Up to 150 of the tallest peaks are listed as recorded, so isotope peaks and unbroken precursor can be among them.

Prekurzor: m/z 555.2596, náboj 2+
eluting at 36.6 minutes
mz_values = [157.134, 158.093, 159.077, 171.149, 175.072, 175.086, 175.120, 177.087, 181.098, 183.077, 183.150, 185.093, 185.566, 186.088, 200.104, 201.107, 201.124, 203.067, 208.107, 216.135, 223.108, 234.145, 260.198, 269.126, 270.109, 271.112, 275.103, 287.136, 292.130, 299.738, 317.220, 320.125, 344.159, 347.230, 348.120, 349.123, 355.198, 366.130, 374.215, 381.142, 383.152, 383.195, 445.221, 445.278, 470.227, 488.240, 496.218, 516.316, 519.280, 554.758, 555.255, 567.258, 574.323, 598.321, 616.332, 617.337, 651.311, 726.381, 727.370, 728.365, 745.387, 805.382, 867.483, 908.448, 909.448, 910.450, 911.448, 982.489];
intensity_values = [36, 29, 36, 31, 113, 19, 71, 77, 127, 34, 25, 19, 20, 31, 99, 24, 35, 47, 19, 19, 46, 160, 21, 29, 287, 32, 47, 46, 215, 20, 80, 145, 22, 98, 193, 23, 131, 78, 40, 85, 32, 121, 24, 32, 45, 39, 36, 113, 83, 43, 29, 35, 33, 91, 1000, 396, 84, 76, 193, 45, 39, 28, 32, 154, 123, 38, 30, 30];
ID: DSYQPGDLSK
Confidence: 99%
Alternatives: none
Modifications: none; Formula: C47H72N12O19; Theoretical neutral mass: 1108.5037 Da; Error: +0.9 ppm; Share of listed intensity explained: 58%; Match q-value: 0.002; Source protein: Uncharacterized protein (THAPSDRAFT_5456, B8C2Y9); Protein positions: 207-216
Peak annotations:
ion	m/z
y6	616.33
y6 isotope	617.34
internal PGD	270.11
internal YQ	292.13
y7-NH3	727.37
b3-H2O	348.12
y2	234.15
internal PGDL	383.20
a2	175.07
y3	347.23
y6-H2O	598.32
y5	519.28
b3	366.13
y7-H2O	726.38
b2	203.07
internal PGDLS	470.23
internal LS	201.12
internal PGD isotope	271.11
y8-H2O^2	445.22
b3-H2O isotope	349.12
y2-H2O	216.14

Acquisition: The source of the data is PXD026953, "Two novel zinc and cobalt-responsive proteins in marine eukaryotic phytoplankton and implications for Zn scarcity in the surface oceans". enzyme=trypsin. MS used: Q Exactive.